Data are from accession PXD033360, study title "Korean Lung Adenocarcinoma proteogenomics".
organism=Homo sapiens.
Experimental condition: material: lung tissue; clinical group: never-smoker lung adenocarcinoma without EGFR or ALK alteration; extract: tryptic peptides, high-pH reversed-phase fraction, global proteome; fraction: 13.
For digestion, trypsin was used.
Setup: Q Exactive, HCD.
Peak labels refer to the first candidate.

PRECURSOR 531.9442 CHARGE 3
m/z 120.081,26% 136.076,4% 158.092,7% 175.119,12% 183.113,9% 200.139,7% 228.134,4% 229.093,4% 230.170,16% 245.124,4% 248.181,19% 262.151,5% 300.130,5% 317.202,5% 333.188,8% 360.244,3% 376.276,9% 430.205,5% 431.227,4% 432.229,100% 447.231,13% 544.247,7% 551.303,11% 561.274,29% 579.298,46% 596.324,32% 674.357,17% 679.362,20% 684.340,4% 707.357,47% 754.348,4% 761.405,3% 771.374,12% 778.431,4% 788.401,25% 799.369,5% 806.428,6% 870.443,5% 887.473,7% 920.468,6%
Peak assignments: 120.08 is F immonium; 158.09 is y1-NH3; 175.12 is y1; 200.14 is internal QV-CO; 228.13 is internal QV; 229.09 is internal NN; 230.17 is whole tag; 245.12 is y2-NH3; 262.15 is y2; 300.13 is internal NNA; 317.20 is b1; 333.19 is y3; 430.21 is y4-NH3; 432.23 is b2; 447.23 is y4; 544.25 is y5-NH3; 551.30 is a3; 561.27 is y5; 579.30 is b3; 674.36 is y6; 679.36 is a4; 707.36 is b4; 771.37 is y7-NH3; 778.43 is a5; 788.40 is y7; 806.43 is b5; 870.44 is y8-NH3; 887.47 is y8; 920.47 is b6
Assignment: (tmt)-SDFQVNLNNASR (confidence 0.99)
Modifications: a TMT 6/10/11-plex tag on the N-terminus; Molecular formula: C64[13C]4H109N20[15N]O23; Theoretical neutral mass: 1592.8110 Da; Precursor error: -0.1 ppm; Bond coverage: 11 of 11; Protein's organism: Homo sapiens; Precursor neutral mass: 1592.811 Da; Stretches of unproven order: none